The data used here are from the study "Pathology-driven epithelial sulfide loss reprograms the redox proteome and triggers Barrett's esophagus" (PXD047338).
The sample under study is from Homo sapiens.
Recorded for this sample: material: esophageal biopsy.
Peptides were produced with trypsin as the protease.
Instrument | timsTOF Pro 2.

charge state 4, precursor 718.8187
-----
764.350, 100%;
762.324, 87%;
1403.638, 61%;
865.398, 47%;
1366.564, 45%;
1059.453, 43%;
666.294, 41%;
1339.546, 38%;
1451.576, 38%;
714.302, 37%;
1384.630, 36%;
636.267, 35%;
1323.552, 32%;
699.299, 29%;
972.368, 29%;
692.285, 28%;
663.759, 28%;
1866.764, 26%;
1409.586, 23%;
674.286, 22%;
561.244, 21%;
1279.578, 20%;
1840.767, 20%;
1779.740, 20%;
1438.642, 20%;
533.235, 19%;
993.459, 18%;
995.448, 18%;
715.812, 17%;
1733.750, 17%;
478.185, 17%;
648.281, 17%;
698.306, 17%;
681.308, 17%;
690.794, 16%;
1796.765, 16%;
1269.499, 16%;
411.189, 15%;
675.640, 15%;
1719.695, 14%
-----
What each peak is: {"561.24": "b4", "648.28": "b5", "714.30": "prec-H2O⁴⁺", "762.32": "b6", "764.35": "y8", "865.40": "y9", "993.46": "y10", "995.45": "b9-CH4SO", "1059.45": "b9", "1269.50": "b11", "1403.64": "y15", "1451.58": "b13-H2O", "1796.77": "y19-NH3"}
Candidate peptides: {"WM[+15.9949]QVSNPEAGETVPGGQAQTGASTESGR with an aluminium ion in place of three protons (+23.958 Da); the site is not settled": 0.25, "W[+15.9949]MQVSNPEAGETVPGGQAQTGASTESGR with an aluminium ion in place of three protons (+23.958 Da); the site is not settled": 0.15}
Precursor neutral mass: 2871.246 Da